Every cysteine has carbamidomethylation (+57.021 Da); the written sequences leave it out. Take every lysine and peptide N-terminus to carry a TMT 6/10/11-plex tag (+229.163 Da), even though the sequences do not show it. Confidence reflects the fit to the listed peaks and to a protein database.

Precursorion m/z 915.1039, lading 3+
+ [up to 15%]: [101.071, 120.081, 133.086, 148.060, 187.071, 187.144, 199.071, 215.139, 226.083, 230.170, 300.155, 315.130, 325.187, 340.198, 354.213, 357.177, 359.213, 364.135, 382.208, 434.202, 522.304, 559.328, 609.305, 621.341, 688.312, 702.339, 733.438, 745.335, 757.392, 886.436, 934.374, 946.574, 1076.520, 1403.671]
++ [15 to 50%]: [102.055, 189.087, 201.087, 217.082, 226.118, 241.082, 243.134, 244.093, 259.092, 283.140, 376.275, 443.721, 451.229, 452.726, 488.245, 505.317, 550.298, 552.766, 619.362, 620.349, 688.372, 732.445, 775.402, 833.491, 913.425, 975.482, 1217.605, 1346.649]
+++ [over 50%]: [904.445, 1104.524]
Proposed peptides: {"ESLESEAELEGLQDAPAGPQVSEE": "99%"}
Modifications: only the fixed ones
Elemental formula: C112[13C]4H184N27[15N]O48
Theoretical neutral mass: 2742.2922 Da
Precursor mass error: -0.9 ppm
Share of listed intensity explained: 54%
Bonds covered: 15 of 23
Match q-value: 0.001
Protein match: Ankyrin repeat and MYND domain-containing protein 2 (ANKMY2, Q8IV38)
Order taken from the database: S2-L3, L12-A15, P16-A17, P19-V21, S22-E23
Annotation:
101.071  immonium Q
102.055  immonium E
148.060  y1
226.118  internal PAG
230.170  tag ion
259.092  y2-H2O
283.140  internal GPQ
300.155  internal LEG
315.130  internal QDA
325.187  internal PQV
357.177  internal LQD
359.213  b1
364.135  y3
382.208  internal GPQV
451.229  internal PAGPQ
550.298  internal PAGPQV
559.328  b3
688.312  y6
688.372  b4
745.335  y7
757.392  b5-H2O
775.402  b5
886.436  b6-H2O
904.445  b6
913.425  y9
975.482  b7
1104.524  b8
1217.605  b9
1346.649  b10
1403.671  b11

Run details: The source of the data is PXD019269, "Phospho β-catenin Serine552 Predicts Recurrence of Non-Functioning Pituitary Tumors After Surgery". In terms of species, the sample is from Homo sapiens. Conditions of this sample: material: pituitary tumour tissue; clinical group: non-functioning pituitary tumour; extract: TiO2 phosphopeptide enrichment; tmt channels: non-invasive/non-recurrent (126), invasive (127, 129), recurrent (130); fraction: bRPLC fraction 10. Protease: trypsin. These are HCD spectra acquired on LTQ Orbitrap.